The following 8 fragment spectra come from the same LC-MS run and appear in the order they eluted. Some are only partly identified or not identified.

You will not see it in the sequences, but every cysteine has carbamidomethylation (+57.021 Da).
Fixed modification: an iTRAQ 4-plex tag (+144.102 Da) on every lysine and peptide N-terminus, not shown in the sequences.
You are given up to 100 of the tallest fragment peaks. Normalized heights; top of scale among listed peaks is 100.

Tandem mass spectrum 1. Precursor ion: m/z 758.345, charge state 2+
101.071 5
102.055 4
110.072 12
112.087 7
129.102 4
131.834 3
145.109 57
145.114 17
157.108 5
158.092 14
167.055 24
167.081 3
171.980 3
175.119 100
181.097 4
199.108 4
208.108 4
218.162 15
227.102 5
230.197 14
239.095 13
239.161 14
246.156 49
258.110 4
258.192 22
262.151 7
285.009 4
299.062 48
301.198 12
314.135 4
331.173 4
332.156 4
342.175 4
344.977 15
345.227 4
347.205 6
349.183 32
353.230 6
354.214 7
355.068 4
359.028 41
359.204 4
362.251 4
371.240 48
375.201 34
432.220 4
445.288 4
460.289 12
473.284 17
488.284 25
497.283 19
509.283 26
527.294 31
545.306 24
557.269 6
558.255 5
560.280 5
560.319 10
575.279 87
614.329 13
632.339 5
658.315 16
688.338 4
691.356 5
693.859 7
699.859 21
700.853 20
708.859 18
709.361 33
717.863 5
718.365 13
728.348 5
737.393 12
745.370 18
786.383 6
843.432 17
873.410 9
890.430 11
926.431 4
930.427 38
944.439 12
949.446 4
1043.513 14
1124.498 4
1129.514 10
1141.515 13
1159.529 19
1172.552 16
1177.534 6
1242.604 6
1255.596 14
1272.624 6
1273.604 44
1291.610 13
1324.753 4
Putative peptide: TELGSQT[Phospho]PESSR - firm
Chemical formula: C55[13C]3H99N17[15N]O27P
Ion assignments: 175.119 [y1], 262.151 [y2], 349.183 [y3], 575.279 [y5], 246.156 [b1], 375.201 [b2], 488.284 [b3], 545.306 [b4], 632.339 [b5], 157.108 [y1-H2O], 158.092 [y1-NH3], 331.173 [y3-H2O], 332.156 [y3-NH3], 557.269 [y5-H2O], 558.255 [y5-NH3], 658.315 [y6-H3PO4], 873.410 [y8-H3PO4], 930.427 [y9-H3PO4], 1043.513 [y10-H3PO4], 1172.552 [y11-H3PO4], 527.294 [b4-H2O], 614.329 [b5-H2O], 843.432 [b7-H3PO4], 218.162 [a1], 347.205 [a2], 460.289 [a3], 709.361 [prec-H3PO4²⁺], 199.108 [internal PE-CO], 227.102 [internal PE], 314.135 [internal PES], 101.071 [immonium Q], 102.055 [immonium E], 112.087 [immonium R-NH3], 145.109 [intact tag]

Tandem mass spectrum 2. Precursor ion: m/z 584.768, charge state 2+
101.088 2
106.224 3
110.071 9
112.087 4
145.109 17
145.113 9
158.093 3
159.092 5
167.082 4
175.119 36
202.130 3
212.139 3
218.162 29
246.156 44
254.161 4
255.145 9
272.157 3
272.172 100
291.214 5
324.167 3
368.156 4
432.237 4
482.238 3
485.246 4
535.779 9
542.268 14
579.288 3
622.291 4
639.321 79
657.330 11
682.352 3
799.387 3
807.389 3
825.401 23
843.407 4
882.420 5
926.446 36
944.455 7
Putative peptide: TWPGSGS[Phospho]PR - good; else TWPGS[Phospho]GSPR - speculative
Chemical formula: C45[13C]3H74N14[15N]O17P
Ion assignments (best match): 175.119 [y1], 272.172 [y2], 246.156 [b1], 432.237 [b2], 158.093 [y1-NH3], 254.161 [y2-H2O], 255.145 [y2-NH3], 485.246 [y5-H3PO4], 542.268 [y6-H3PO4], 639.321 [y7-H3PO4], 825.401 [y8-H3PO4], 799.387 [b7-H3PO4], 218.162 [a1], 535.779 [prec-H3PO4²⁺], 112.087 [immonium R-NH3], 159.092 [immonium W], 145.109 [intact tag]

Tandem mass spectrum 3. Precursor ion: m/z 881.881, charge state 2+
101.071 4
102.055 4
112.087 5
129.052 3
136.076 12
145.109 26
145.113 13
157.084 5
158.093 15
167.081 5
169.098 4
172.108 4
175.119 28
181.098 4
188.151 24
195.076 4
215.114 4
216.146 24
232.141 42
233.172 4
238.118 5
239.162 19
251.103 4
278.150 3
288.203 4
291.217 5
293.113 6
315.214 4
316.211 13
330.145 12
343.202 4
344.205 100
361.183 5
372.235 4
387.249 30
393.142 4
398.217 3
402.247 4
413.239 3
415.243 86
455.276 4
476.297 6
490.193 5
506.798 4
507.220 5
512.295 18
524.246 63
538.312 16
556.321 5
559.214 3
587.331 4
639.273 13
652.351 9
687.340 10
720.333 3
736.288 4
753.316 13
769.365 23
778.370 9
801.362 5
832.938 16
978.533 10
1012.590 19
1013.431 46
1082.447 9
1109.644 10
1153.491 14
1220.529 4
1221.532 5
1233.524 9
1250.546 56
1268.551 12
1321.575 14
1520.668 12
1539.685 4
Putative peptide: AQAPAS[Phospho]PYNDYEGR - firm
Chemical formula: C70[13C]3H108N20[15N]O28P
Ion assignments: 175.119 [y1], 232.141 [y2], 361.183 [y3], 524.246 [y4], 639.273 [y5], 753.316 [y6], 1013.431 [y8], 507.220 [y8²⁺], 216.146 [b1], 344.205 [b2], 415.243 [b3], 512.295 [b4], 158.093 [y1-NH3], 215.114 [y2-NH3], 736.288 [y6-NH3], 1082.447 [y9-H3PO4], 1153.491 [y10-H3PO4], 1250.546 [y11-H3PO4], 1321.575 [y12-H3PO4], 398.217 [b3-NH3], 652.351 [b6-H3PO4], 188.151 [a1], 316.211 [a2], 387.249 [a3], 169.098 [internal AP], 293.113 [internal YE], 393.142 [internal YND], 490.193 [internal PYND], 101.071 [immonium Q], 102.055 [immonium E], 112.087 [immonium R-NH3], 136.076 [immonium Y], 145.109 [intact tag]

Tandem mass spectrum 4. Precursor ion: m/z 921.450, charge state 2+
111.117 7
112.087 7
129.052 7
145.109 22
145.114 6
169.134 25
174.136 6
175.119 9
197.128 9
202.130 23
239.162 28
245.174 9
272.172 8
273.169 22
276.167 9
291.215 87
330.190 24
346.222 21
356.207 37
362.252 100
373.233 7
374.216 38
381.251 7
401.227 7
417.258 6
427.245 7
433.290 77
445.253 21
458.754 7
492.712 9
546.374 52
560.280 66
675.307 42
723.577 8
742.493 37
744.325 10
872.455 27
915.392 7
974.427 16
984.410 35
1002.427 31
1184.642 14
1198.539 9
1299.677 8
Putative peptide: GATADDS[Phospho]GGGSPVLAAK - fair; else GATADDSGGGS[Phospho]PVLAAK - speculative
Ion assignments (best match): 291.215 [y1], 362.252 [y2], 433.290 [y3], 546.374 [y4], 742.493 [y6], 202.130 [b1], 273.169 [b2], 374.216 [b3], 445.253 [b4], 560.280 [b5], 675.307 [b6], 1184.642 [y12-H3PO4], 1299.677 [y13-H3PO4], 356.207 [b3-H2O], 427.245 [b4-H2O], 744.325 [b7-H3PO4], 915.392 [b10-H3PO4], 1002.427 [b11-H3PO4], 1198.539 [b13-H3PO4], 174.136 [a1], 245.174 [a2], 346.222 [a3], 417.258 [a4], 872.455 [prec-H3PO4²⁺], 169.134 [internal PV-CO], 197.128 [internal PV], 381.251 [internal PVLA], 145.109 [intact tag]

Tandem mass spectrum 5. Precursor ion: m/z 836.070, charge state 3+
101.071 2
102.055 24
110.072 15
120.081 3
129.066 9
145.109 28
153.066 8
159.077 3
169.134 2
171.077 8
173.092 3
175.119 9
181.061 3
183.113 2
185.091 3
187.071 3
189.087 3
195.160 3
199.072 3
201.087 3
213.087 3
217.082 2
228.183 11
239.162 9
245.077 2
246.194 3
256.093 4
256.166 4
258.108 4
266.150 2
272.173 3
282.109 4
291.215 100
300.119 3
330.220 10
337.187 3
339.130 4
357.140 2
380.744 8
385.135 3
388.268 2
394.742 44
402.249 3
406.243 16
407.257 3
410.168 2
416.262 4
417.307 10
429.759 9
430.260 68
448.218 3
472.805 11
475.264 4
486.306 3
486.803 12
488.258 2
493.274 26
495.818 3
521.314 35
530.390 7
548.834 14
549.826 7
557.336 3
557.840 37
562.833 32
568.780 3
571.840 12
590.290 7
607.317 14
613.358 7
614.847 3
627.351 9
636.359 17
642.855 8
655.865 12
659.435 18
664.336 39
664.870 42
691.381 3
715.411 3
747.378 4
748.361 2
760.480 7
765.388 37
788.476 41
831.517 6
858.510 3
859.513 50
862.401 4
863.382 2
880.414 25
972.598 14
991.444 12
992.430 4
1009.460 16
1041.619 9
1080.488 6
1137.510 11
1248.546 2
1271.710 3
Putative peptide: KLEEALS[Phospho]TEGAEDTGNSDK - good
Chemical formula: C92[13C]9H169N25[15N]3O43P
Ion assignments: 291.215 [y1], 406.243 [y2], 493.274 [y3], 607.317 [y4], 664.336 [y5], 765.388 [y6], 880.414 [y7], 1009.460 [y8], 1080.488 [y9], 1137.510 [y10], 417.307 [b1], 530.390 [b2], 659.435 [b3], 330.220 [b3²⁺], 788.476 [b4], 394.742 [b4²⁺], 859.513 [b5], 430.260 [b5²⁺], 972.598 [b6], 486.803 [b6²⁺], 475.264 [y3-H2O], 590.290 [y4-NH3], 747.378 [y6-H2O], 748.361 [y6-NH3], 862.401 [y7-H2O], 863.382 [y7-NH3], 991.444 [y8-H2O], 992.430 [y8-NH3], 1248.546 [y11-H2O], 1041.619 [b7-H3PO4], 521.314 [b7-H3PO4²⁺], 571.840 [b8-H3PO4²⁺], 1271.710 [b9-H3PO4], 636.359 [b9-H3PO4²⁺], 664.870 [b10-H3PO4²⁺], 760.480 [a4], 831.517 [a5], 101.071 [internal GA-CO], 129.066 [internal GA], 159.077 [internal TG], 173.092 [internal EA-CO], 187.071 [internal EG], 189.087 [internal DT-CO], 199.072 [internal DT-H2O], 201.087 [internal EA], 217.082 [internal DT], 245.077 [internal ED], 258.108 [internal EGA], 102.055 [immonium E], 145.109 [intact tag]

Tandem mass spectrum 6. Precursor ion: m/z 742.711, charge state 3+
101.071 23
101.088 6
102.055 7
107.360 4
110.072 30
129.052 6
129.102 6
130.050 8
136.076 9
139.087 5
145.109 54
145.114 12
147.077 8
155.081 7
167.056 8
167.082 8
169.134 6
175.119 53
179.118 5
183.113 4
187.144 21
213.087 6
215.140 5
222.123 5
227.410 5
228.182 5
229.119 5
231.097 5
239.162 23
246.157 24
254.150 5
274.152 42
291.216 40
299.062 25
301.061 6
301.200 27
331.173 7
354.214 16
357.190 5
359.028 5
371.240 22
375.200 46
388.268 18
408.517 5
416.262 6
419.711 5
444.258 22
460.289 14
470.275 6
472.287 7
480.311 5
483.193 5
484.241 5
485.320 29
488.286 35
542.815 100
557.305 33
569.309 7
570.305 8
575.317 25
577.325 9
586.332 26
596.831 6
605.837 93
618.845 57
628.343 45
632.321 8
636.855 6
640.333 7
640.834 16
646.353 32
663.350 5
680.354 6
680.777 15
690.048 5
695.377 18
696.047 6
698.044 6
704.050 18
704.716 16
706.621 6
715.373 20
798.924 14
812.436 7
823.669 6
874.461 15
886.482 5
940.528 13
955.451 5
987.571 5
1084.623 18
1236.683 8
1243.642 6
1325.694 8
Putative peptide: ETISAIDTS[Phospho]PKENTPVR - firm
Chemical formula: C86[13C]6H157N24[15N]2O35P
Ion assignments: 175.119 [y1], 371.240 [y3], 472.287 [y4], 586.332 [y5], 715.373 [y6], 987.571 [y7], 1084.623 [y8], 542.815 [y8²⁺], 274.152 [b1], 375.200 [b2], 488.286 [b3], 575.317 [b4], 646.353 [b5], 874.461 [b7], 354.214 [y3-NH3], 569.309 [y5-NH3], 577.325 [y9-H3PO4²⁺], 357.190 [b2-H2O], 470.275 [b3-H2O], 557.305 [b4-H2O], 628.343 [b5-H2O], 246.157 [a1], 460.289 [a3], 187.144 [internal TI-CO], 215.140 [internal TI], 229.119 [internal ID], 102.055 [immonium E], 145.109 [intact tag]

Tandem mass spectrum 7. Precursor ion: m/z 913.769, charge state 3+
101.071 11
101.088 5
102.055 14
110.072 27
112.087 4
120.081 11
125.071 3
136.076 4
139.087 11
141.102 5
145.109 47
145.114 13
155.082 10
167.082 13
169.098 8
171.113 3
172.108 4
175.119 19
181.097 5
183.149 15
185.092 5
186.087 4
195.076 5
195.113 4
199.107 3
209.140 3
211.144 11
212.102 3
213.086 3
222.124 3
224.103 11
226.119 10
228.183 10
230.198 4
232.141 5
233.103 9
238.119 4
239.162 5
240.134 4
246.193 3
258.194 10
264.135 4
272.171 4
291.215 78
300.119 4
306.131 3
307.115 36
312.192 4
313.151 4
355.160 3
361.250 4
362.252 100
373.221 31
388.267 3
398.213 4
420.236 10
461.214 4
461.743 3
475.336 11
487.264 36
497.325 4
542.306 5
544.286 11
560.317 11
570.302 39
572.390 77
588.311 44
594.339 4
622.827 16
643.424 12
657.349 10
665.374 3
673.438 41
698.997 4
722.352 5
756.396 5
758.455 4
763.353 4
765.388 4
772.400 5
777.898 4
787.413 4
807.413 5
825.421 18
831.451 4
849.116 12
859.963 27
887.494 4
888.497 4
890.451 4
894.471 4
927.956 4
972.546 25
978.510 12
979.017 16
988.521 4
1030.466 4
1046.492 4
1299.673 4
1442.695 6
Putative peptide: LDNTPAS[Phospho]PPRS[Phospho]PTEPSDTPIAK - good; else LDNTPAS[Phospho]PPRSPT[Phospho]EPSDTPIAK - speculative
Chemical formula: C106[13C]6H185N29[15N]2O44P2
Ion assignments (best match): 291.215 [y1], 362.252 [y2], 475.336 [y3], 572.390 [y4], 673.438 [y5], 972.546 [y8], 258.194 [b1], 373.221 [b2], 487.264 [b3], 588.311 [b4], 756.396 [b6], 859.963 [y15-H3PO4²⁺], 570.302 [b4-H2O], 825.421 [b7-H3PO4], 230.198 [a1], 560.317 [a4], 141.102 [internal PA-CO], 167.082 [internal PS-H2O], 169.098 [internal PA], 171.113 [internal TP-CO], 181.097 [internal TP-H2O], 183.149 [internal PI-CO], 185.092 [internal PS], 195.113 [internal PP], 199.107 [internal TP], 211.144 [internal PI], 300.119 [internal PSD], 312.192 [internal TPI], 313.151 [internal NTP], 102.055 [immonium E], 112.087 [immonium R-NH3], 145.109 [intact tag]

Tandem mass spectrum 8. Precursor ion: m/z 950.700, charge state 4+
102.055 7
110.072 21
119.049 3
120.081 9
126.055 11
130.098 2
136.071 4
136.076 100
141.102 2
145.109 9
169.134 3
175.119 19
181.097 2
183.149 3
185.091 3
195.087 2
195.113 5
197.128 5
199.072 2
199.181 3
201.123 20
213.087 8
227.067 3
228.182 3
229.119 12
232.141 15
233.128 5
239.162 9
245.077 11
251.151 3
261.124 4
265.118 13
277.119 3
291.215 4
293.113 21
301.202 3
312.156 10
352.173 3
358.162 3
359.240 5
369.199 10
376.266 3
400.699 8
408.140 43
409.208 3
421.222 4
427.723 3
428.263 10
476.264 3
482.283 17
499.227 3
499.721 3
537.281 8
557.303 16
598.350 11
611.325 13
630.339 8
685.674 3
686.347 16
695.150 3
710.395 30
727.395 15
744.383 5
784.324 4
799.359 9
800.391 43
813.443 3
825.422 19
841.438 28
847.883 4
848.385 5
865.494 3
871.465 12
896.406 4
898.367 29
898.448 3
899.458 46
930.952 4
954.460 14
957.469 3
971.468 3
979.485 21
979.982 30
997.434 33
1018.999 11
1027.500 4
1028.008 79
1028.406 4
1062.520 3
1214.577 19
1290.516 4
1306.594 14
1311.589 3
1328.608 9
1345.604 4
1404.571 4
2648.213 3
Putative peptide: TLS[Phospho]EENVYEDILDPPMKENPYEDVELHGR - firm
Chemical formula: C157[13C]6H252N39[15N]2O59PS
Ion assignments: 175.119 [y1], 232.141 [y2], 369.199 [y3], 482.283 [y4], 611.325 [y5], 710.395 [y6], 825.422 [y7], 954.460 [y8], 1214.577 [y10], 930.952 [y14²⁺], 979.485 [y15²⁺], 1028.008 [y16²⁺], 685.674 [y16³⁺], 359.240 [b2], 784.324 [b5], 898.367 [b6], 997.434 [b7], 1404.571 [b10], 352.173 [y3-NH3], 1311.589 [y11-NH3], 1018.999 [y16-H2O²⁺], 428.263 [b3-H3PO4], 557.303 [b4-H3PO4], 686.347 [b5-H3PO4], 800.391 [b6-H3PO4], 899.458 [b7-H3PO4], 1062.520 [b8-H3PO4], 1306.594 [b10-H3PO4], 185.091 [internal DP-CO], 195.087 [internal HG], 195.113 [internal PP], 201.123 [internal DI-CO], 213.087 [internal DP], 227.067 [internal ED-H2O], 229.119 [internal DI], 233.128 [internal PY-CO], 245.077 [internal ED], 251.151 [internal LH], 261.124 [internal PY], 265.118 [internal YE-CO], 293.113 [internal YE], 358.162 [internal EDI], 408.140 [internal YED], 598.350 [internal PPMK], 630.339 [internal PMKE], 727.395 [internal PPMKE], 744.383 [internal PMKEN], 841.438 [internal PPMKEN], 102.055 [immonium E], 110.072 [immonium H], 136.076 [immonium Y], 145.109 [intact tag], 979.982 [y15²⁺+i]

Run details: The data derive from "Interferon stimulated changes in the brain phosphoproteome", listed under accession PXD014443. Origin (species): Mus musculus. The study asks how type I interferon (IFN-α) changes protein phosphorylation in the brain. Primary mouse microglia and astrocytes were treated with IFN-α for 0, 5, 15 and 30 min, and cerebella of transgenic GIFN39 mice with brain-targeted IFN-α production were compared with wild-type mice. Conditions were multiplexed with isobaric labels, and peptides were split into phospho-enriched and non-phosphorylated populations with HILIC fractionation. Urea/thiourea lysis, reduction/alkylation, trypsin digestion, 4-plex iTRAQ labelling, phosphopeptide enrichment into single, multi and non-phosphorylated pools, offline HILIC fractionation (10 fractions), DDA on Q Exactive Plus. Experimental condition: material: primary astrocytes; extract: singly phosphorylated peptides; fraction: 2. Peptides were generated by digestion with trypsin.